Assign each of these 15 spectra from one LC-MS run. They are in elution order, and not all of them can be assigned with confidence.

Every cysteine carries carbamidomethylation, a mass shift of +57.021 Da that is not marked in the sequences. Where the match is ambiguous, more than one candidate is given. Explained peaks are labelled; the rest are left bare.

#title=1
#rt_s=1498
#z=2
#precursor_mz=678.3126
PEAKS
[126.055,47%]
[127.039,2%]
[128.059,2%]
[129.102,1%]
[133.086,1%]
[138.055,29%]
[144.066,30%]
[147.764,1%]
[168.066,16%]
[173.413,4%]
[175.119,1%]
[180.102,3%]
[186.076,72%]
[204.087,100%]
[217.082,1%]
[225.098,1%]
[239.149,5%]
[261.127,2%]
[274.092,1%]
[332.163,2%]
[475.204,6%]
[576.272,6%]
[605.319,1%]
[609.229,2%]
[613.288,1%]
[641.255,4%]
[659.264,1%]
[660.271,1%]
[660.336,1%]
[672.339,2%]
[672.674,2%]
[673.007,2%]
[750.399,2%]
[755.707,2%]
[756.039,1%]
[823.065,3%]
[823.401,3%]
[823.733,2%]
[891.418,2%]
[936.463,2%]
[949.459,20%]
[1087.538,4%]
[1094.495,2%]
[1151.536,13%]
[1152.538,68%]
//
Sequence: unknown
Precursor neutral mass: 1354.611 Da

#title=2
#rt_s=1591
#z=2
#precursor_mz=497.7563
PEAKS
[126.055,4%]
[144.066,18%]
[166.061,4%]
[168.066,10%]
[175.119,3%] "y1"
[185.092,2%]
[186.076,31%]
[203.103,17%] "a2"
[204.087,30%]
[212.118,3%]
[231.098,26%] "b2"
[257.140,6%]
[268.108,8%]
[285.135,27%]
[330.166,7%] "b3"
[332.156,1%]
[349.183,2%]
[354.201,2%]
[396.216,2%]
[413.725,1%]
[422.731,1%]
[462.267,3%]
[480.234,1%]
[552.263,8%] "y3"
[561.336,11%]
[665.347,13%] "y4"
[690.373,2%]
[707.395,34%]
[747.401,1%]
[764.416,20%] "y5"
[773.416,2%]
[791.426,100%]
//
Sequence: TEVIS[HexNAc]SR (0.50) / TEVISS[HexNAc]R (0.40)
The fragments leave the site open.
Protein: Mucin-16 (MUC16, Q8WXI7) | Location: 8451-8457 | Precursor neutral mass: 993.498 Da

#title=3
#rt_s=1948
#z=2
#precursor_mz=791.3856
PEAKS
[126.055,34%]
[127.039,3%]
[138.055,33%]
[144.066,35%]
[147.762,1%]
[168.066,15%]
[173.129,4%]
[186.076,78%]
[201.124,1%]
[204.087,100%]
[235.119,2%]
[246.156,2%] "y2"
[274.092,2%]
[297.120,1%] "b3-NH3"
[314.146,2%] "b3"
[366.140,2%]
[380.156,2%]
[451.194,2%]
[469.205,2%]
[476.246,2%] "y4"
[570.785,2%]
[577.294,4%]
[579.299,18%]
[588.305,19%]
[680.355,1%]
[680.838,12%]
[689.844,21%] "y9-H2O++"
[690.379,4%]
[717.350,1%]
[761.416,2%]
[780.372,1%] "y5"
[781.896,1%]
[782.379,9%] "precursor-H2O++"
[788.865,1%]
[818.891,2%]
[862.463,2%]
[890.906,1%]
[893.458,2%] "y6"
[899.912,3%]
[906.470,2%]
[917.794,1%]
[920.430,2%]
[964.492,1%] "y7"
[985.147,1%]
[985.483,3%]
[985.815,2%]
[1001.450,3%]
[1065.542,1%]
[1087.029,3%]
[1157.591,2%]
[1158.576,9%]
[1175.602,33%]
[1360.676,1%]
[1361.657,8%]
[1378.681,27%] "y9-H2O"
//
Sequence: QGQT[HexNAc]ALT[HexNAc]TEAR (0.40) / something else (0.60)
Precursor neutral mass: 1580.757 Da

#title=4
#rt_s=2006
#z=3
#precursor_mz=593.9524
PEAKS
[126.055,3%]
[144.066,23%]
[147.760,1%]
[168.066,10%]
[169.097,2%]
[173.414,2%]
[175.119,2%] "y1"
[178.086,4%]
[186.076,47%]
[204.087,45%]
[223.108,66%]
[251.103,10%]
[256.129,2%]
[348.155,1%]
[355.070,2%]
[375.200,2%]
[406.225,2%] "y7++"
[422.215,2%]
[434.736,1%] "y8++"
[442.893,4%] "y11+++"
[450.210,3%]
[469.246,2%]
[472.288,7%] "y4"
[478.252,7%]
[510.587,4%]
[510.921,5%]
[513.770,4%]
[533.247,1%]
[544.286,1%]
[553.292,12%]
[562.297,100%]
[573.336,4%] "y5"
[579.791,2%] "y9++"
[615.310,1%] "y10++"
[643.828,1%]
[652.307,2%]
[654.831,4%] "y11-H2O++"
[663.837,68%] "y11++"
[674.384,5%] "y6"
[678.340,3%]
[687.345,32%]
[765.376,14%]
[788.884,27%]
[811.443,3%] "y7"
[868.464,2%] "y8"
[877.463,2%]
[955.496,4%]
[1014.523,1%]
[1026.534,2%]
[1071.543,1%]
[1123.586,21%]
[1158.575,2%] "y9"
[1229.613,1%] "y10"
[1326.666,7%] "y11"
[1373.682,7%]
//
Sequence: S[HexNAc]YPAS[HexNAc]GHTTPLSR (0.85) / something else (0.15)
PTMs: an N-acetylhexosamine on S1 and an N-acetylhexosamine on S5 | Bond coverage: 9 of 12 | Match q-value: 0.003 | Protein: Nidogen-2 (NID2, Q14112) | Location: 448-460 | Precursor neutral mass: 1778.835 Da | Residues whose order the peaks leave open: S1-Y2, P10-S12

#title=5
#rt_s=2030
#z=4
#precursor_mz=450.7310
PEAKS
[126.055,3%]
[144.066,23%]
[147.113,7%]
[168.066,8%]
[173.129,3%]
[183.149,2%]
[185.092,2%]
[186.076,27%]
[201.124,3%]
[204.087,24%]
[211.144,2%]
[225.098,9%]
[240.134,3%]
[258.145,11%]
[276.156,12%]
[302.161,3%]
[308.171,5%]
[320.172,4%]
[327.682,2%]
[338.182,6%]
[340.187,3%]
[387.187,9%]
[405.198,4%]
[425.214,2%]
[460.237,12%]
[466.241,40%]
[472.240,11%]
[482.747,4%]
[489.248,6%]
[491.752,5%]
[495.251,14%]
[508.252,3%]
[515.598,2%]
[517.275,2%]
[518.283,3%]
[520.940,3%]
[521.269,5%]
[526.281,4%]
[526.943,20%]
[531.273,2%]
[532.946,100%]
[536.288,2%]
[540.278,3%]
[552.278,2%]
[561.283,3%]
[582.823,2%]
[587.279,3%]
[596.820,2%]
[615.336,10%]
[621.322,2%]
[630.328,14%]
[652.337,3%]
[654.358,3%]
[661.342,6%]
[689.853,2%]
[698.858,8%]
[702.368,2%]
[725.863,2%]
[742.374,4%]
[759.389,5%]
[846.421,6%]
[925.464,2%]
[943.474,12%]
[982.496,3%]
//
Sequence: not identified
Precursor neutral mass: 1798.895 Da

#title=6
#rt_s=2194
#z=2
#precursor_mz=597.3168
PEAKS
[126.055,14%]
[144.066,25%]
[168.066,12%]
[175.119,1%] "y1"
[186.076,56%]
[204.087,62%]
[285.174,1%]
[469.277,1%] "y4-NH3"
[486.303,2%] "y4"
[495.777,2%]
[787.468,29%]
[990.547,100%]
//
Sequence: IS[HexNAc]T[HexNAc]PLTR (0.40) / something else (0.60)
Precursor neutral mass: 1192.619 Da

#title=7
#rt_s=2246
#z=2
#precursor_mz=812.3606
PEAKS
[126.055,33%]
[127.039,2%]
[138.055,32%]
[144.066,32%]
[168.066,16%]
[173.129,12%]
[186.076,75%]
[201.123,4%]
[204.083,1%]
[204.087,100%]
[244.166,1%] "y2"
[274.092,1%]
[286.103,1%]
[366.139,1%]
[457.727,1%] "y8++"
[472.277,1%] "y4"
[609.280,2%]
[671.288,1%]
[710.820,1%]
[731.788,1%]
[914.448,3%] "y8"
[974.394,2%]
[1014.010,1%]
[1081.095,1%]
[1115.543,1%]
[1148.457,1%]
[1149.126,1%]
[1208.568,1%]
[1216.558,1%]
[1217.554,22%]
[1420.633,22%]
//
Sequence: S[HexNAc]S[HexNAc]EPTEDVEPK (0.40) / something else (0.60)
Precursor neutral mass: 1622.707 Da

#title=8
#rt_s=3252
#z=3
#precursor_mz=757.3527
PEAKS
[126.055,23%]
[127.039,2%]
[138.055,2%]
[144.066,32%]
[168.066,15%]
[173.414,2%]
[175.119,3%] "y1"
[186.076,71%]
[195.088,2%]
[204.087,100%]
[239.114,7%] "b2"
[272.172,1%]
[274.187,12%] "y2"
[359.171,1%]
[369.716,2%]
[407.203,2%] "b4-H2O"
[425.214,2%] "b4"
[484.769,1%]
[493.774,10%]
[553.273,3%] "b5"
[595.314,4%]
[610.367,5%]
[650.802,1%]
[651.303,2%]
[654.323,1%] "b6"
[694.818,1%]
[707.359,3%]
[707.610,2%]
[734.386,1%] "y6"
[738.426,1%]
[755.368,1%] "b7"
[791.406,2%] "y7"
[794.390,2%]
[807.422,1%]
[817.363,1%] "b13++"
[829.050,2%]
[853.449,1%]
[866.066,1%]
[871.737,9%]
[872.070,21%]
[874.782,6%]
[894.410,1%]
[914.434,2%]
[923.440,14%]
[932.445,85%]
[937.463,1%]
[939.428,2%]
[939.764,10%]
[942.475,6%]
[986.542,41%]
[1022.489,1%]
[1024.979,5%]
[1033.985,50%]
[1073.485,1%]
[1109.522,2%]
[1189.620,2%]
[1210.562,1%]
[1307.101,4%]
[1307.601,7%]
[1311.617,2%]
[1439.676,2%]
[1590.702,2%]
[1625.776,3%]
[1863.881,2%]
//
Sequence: HTSVQTTSS[HexNAc]GS[HexNAc]GPFTDVR (0.10) / HTSVQTTS[HexNAc]SGS[HexNAc]GPFTDVR (0.10) / HTSVQT[HexNAc]T[HexNAc]SSGSGPFTDVR (0.05) / HTSVQTT[HexNAc]S[HexNAc]SGSGPFTDVR (0.05) / something else (0.70)
The fragments leave the site open.
Precursor neutral mass: 2269.036 Da

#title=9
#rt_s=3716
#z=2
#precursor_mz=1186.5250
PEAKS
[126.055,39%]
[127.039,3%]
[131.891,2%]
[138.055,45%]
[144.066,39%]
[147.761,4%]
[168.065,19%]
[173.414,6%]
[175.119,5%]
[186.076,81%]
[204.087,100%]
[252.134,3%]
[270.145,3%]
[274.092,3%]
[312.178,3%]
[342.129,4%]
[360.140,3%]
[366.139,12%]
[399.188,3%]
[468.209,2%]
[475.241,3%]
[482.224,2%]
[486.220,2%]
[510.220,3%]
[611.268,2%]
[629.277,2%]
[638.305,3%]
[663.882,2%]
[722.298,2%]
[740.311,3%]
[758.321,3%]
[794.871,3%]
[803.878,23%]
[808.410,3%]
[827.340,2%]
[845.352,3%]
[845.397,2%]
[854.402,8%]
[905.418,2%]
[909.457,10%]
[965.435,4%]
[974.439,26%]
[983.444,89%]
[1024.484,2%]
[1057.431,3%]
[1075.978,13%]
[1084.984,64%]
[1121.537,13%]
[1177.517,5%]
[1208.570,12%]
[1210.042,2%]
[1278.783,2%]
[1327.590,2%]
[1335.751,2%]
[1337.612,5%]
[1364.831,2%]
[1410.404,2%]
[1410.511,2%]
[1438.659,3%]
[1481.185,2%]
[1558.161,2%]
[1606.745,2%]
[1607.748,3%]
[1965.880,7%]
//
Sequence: unidentified
Precursor neutral mass: 2371.035 Da

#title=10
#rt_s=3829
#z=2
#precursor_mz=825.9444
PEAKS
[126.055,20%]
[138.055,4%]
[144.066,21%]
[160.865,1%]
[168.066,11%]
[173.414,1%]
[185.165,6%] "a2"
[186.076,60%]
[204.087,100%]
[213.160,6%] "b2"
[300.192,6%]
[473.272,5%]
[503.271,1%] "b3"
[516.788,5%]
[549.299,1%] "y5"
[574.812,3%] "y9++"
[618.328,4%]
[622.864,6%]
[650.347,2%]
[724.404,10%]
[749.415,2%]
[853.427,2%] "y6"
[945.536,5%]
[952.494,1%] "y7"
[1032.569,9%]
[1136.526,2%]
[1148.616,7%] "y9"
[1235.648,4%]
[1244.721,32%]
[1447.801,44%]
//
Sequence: VIS[HexNAc]PVVT[HexNAc]SSSIR (0.25) / something else (0.75)
Precursor neutral mass: 1649.874 Da

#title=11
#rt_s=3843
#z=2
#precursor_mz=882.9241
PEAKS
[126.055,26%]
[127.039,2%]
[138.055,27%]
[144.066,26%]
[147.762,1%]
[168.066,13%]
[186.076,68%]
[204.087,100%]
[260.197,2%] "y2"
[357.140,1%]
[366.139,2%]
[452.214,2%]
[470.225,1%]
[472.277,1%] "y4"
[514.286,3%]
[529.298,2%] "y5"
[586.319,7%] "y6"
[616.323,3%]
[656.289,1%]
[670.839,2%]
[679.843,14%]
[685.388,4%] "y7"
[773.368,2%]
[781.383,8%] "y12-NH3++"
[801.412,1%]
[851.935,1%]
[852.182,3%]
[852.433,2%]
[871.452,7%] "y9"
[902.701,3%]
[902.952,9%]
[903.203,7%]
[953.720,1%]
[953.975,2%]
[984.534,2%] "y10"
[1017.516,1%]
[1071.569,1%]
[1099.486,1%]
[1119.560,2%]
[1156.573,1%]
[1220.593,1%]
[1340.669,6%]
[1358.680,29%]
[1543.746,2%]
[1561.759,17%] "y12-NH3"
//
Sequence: EGT[HexNAc]S[HexNAc]LGEVGGPDLK (0.40) / something else (0.60)
Precursor neutral mass: 1763.834 Da

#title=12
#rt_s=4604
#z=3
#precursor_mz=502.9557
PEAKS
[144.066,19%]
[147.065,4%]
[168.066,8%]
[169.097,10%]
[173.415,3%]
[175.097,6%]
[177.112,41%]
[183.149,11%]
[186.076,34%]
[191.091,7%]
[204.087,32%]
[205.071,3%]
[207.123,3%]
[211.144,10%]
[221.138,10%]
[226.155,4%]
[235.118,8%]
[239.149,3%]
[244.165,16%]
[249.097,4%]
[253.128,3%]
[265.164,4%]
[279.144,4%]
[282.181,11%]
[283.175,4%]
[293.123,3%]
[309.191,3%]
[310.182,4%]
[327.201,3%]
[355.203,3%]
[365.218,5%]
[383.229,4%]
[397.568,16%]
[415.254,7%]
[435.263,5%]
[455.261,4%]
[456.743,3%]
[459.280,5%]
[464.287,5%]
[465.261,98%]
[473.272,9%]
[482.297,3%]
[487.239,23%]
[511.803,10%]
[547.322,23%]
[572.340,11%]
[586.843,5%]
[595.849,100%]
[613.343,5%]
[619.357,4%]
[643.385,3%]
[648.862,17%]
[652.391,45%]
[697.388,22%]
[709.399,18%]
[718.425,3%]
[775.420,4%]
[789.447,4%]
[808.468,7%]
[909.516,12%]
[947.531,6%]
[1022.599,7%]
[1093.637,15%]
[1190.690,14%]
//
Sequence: no peptide assigned
Precursor neutral mass: 1505.845 Da

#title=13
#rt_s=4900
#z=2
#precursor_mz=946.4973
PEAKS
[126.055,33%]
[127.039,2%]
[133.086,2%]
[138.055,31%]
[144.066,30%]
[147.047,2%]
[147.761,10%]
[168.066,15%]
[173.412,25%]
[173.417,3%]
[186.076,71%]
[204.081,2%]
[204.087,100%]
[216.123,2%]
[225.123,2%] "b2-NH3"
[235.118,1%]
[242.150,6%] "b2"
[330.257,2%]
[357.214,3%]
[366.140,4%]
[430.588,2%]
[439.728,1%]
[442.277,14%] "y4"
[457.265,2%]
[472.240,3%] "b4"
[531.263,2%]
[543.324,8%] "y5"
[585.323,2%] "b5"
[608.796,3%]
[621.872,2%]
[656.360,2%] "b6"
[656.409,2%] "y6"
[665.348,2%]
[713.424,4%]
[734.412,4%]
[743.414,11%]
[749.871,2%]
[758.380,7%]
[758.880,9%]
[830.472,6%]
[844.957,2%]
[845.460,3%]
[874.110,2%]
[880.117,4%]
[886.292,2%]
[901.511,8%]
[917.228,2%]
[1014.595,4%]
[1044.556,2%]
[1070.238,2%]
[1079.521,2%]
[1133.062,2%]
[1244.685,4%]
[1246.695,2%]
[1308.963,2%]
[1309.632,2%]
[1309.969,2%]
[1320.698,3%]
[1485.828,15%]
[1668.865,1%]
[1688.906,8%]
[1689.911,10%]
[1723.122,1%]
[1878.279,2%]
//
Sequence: IQTELAS[HexNAc]S[HexNAc]LTPGLR (0.40) / something else (0.60)
Precursor neutral mass: 1890.980 Da

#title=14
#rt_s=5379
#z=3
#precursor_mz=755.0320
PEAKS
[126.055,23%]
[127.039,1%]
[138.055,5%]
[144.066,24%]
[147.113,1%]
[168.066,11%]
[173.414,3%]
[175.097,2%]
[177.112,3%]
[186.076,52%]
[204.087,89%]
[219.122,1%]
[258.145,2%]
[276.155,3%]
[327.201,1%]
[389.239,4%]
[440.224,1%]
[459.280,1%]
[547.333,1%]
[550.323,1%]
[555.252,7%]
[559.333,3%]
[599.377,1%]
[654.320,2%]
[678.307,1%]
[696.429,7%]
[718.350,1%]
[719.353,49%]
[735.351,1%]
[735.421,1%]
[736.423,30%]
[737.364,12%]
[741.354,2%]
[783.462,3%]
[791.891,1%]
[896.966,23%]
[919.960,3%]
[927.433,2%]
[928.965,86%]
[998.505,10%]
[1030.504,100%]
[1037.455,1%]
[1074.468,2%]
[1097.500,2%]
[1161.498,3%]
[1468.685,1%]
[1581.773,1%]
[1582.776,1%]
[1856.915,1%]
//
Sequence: unidentified
Precursor neutral mass: 2262.074 Da

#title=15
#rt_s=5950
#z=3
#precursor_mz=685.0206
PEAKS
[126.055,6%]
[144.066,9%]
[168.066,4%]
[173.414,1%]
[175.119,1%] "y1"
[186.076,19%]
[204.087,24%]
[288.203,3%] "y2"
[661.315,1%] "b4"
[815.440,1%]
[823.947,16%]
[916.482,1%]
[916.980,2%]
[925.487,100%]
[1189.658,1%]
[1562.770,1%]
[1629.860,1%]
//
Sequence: ART[HexNAc]EPNSFLT[HexNAc]IELR (0.20) / ART[HexNAc]EPNS[HexNAc]FLTIELR (0.10) / ART[HexNAc]EPN[HexNAc]SFLTIELR (0.05) / something else (0.65)
The fragments leave the site open.
Precursor neutral mass: 2052.040 Da

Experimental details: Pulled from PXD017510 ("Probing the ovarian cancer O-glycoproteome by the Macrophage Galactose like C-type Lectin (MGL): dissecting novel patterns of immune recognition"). The specimen is from Homo sapiens. Sample details: strain: OVCAR-3; material: total cell lysate; genotype: COSMC knockout (SimpleCell); medium: RPMI 1640 with 10% fetal calf serum; health: ovarian cancer; extract: VVA lectin weak affinity chromatography Tn-glycopeptide enrichment. Protein cleavage by trypsin. Run on Orbitrap Fusion, fragmented with HCD.